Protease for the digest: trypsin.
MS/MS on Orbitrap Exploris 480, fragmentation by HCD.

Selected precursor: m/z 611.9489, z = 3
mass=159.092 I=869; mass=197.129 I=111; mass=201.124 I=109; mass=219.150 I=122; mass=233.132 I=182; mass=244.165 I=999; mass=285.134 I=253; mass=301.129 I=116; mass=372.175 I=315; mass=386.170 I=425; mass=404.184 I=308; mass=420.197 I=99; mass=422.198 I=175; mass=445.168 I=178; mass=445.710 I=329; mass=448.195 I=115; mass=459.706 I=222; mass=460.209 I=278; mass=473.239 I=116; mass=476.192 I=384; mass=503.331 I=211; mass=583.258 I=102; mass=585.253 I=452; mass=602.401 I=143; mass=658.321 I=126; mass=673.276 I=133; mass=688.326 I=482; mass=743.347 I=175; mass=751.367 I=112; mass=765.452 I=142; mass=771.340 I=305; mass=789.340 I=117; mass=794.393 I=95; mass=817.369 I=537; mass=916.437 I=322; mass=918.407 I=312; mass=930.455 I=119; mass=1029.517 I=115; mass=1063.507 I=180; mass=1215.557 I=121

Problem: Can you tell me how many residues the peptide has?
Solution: Peptide length = 14 residues.

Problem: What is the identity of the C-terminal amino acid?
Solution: Lysine, symbol K.

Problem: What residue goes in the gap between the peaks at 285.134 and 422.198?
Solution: With a residue mass of 137.059, histidine (H) matches the gap of 137.064.

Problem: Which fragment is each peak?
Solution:
* 244.165 = y2
* 159.092 = imm W
* 817.369 = y7
* 688.326 = y6
* 585.253 = b4
* 386.170 = b5(2+)
* 916.437 = y8
* 918.407 = b6
* 404.184 = b3-H2O
* 771.340 = b5
* 285.134 = b2
* 459.706 = b6(2+)
* 1063.507 = y9
* 445.168 = internal SQND
* 743.347 = a5
* 422.198 = b3
* 1215.557 = b9-H2O
* 473.239 = y4
* 301.129 = internal HY
* 448.195 = internal FHY

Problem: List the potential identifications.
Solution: HFHYWFVESQNDPK (prob. 0.99)

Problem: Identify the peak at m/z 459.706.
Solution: m/z 459.706 is assigned as b6(2+), that is, the first 6 residues (HFHYWF), charge 2+.

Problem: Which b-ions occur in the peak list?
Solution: b2, b3, b4, b5 and b6.

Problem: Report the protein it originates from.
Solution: Lysosomal protective protein (Ctsa, P16675), residues 56 to 69.

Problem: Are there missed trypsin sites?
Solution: There are none.